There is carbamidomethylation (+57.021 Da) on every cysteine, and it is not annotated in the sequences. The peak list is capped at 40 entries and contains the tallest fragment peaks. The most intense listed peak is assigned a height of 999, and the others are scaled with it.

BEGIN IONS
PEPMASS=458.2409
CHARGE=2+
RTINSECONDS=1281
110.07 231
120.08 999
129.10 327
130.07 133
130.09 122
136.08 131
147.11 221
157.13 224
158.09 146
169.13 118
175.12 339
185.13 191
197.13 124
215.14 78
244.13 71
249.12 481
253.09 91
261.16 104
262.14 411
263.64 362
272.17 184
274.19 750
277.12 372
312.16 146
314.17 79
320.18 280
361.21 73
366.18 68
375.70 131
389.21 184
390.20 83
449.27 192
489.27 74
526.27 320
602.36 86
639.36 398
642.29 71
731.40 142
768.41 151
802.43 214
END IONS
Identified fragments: 175.12 y(1) +R | 274.19 y(2) +V | 389.21 y(3) +D | 526.27 y(4) +H | 263.64 y(4) 2+ | 639.36 y(5) +L | 320.18 y(5) 2+ | 768.41 y(6) +E | 277.12 b(2) +FE | 390.20 b(3) +L | 642.29 b(5) +HD | 158.09 y(1)-NH3 | 375.70 y(6)-H2O 2+ | 249.12 a(2) | 253.09 int. HD | 366.18 int. LHD | 110.07 immonium H | 120.08 immonium F
Sequences that fit:
1. FELHDVR | almost certain, 99%
Mods: none | Intensity explained: 61% | Cleavages seen: 6 of 6

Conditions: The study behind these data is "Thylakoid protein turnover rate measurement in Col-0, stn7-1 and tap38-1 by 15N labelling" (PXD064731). Sample: Arabidopsis thaliana. The sample: strain: Col-0; genotype: wild type; treatment: 15N metabolic labelling. Cleavage enzyme: trypsin. The spectra come from Orbitrap Exploris 240, and fragmentation was by HCD.